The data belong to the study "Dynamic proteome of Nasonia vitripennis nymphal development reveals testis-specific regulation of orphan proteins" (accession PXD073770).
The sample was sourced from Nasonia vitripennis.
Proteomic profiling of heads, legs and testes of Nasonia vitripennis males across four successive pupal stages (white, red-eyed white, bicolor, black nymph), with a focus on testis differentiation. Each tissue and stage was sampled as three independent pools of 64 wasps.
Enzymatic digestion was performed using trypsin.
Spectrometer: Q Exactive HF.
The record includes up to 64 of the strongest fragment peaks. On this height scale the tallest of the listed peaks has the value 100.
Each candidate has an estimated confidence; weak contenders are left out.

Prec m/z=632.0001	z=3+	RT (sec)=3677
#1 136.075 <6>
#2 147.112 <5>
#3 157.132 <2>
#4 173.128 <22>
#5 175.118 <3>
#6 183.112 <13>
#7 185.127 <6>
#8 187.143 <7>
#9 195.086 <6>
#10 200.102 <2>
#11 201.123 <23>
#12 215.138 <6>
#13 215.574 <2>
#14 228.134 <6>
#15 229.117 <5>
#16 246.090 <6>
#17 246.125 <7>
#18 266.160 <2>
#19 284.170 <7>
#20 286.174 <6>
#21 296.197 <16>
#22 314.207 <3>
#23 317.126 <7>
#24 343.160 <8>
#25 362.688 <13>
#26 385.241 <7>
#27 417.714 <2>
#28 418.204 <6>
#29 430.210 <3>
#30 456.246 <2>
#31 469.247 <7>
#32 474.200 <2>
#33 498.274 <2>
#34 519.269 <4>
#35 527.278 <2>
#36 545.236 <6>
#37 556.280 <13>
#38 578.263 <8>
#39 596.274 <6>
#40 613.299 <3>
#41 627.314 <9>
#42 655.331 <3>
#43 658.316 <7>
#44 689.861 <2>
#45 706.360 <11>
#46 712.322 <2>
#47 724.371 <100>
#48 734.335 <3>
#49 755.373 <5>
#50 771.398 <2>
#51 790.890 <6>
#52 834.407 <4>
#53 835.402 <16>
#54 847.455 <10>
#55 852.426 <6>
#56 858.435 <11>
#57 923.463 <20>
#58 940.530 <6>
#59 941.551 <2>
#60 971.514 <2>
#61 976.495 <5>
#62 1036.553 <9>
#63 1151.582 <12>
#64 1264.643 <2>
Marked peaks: y1 (147.112), int. LA-CO (157.132), a2 (173.128), b2-H2O (183.112), int. LA (185.127), int. TL-CO (187.143), int. AQ (200.102), b2 (201.123), int. TL (215.138), int. NL (228.134), int. LD (229.117), int. MN (246.090), y2-H2O (266.160), y2 (284.170), int. TLA (286.174), b3-H2O (296.197), b3 (314.207), int. AMN (317.126), int. NLD (343.160), y7++ (362.688), b4 (385.241), y8-H2O++ (417.714), y8-NH3++ (418.204), int. LAMN (430.210), int. NLDL (456.246), y4 (469.247), int. MNLD (474.200), b5-H2O (498.274), y5 (556.280), int. PASGQH (578.263), b6-NH3 (613.299), y6 (627.314), y13++ (689.861), y7-H2O (706.360), y7 (724.371), y14++ (755.373), y15++ (790.890), y8-H2O (834.407), y8-NH3 (835.402), y8 (852.426), b8 (858.435), y9 (923.463), b9 (971.514), y10 (1036.553), y11 (1151.582), y12 (1264.643)
Putative peptide: VTLAMNLDLAQPASGQHK
Estimated confidence: 99%
PTMs: none
Theoretical neutral mass: 1892.9778 Da
Matched intensity: 85%
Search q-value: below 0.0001
Measured neutral mass: 1892.978 Da
Stretches of unproven order: V1-T2, G15-Q16